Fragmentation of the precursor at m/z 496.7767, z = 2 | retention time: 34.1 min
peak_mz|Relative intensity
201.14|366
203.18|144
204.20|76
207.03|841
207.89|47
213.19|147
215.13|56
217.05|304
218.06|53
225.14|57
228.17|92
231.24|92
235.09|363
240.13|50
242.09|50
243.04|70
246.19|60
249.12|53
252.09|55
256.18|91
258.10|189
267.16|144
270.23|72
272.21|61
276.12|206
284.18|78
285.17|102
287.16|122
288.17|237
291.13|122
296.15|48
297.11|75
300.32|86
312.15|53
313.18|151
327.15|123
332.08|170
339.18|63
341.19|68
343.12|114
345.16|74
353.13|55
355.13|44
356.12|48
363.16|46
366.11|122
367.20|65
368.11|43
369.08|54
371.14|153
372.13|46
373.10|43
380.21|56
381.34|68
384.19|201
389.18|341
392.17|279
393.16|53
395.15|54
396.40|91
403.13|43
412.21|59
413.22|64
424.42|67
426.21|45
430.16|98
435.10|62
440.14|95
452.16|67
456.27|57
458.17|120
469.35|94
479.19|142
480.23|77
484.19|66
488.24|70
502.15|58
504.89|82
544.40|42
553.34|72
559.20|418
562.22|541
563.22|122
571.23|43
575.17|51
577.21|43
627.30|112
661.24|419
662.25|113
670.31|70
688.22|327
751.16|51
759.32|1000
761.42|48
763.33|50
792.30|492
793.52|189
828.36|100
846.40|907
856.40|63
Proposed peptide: SLMVGITSGK, secure, 99%
Modified residues: none
Chemical formula: C42H77N11O14S
Error: +1.6 ppm
Explained intensity: 27%
Backbone bonds with an ion: 6 of 9
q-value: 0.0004
From protein: Putative major teichoic acid biosynthesis protein C (tagC, P27622)
Residues: 267-276
Measured neutral mass: 991.539 Da
Interpreted peaks:
846.40,b9
562.22,y6
792.30,y8
661.24,y7
201.14,b2
392.17,y4
332.08,b3
563.22,y6 iso1
291.13,y3
662.25,y7 iso1
828.36,b9-H2O
413.22,b4-H2O
393.16,y4 iso1
403.13,a4

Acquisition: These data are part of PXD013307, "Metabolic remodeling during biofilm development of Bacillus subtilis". The analysed material came from Bacillus subtilis subsp. subtilis NCIB 3610 = ATCC 6051 = DSM 10. The proteins had been digested by trypsin. The fragments were produced by HCD. Fragment tolerance: 0.5 m/z.